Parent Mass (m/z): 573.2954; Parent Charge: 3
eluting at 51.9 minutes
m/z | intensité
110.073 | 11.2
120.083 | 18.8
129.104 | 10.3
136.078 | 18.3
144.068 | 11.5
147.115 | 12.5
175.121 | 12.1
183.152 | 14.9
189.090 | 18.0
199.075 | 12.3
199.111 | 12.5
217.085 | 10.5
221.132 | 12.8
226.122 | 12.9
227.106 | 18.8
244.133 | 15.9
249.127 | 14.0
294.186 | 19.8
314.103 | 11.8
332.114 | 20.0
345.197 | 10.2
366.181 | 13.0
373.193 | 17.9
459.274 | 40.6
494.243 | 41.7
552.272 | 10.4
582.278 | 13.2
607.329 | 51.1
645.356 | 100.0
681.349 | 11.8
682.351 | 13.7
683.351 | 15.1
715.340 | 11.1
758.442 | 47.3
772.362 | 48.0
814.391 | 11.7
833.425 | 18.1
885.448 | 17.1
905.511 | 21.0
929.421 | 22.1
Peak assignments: 607.33: b5; 772.36: y6; 494.24: b4; 294.19: y2; 120.08: immonium F; 136.08: immonium Y; 833.43: b7; 885.45: y7; 366.18: b3; 147.12: y1; 110.07: immonium H; 715.34: y5; 552.27: y4; 129.10: y1-H2O
Proposed peptides:
  DLHQIPELGYEEFK (confidence 0.99)
Modifications: none
Precursor error: +16.6 ppm
Explained intensity: 37%
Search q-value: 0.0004
Order not shown by the fragments: D1-H3, P6-E7

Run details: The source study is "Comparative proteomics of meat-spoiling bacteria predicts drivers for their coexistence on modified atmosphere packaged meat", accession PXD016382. Recorded for this sample: material: bacterial cells; medium: meat simulation medium; time: exponential growth phase. The peptides come from proteins digested with trypsin. Mass spectrometer: Q Exactive HF-X. Fragmentation method: HCD.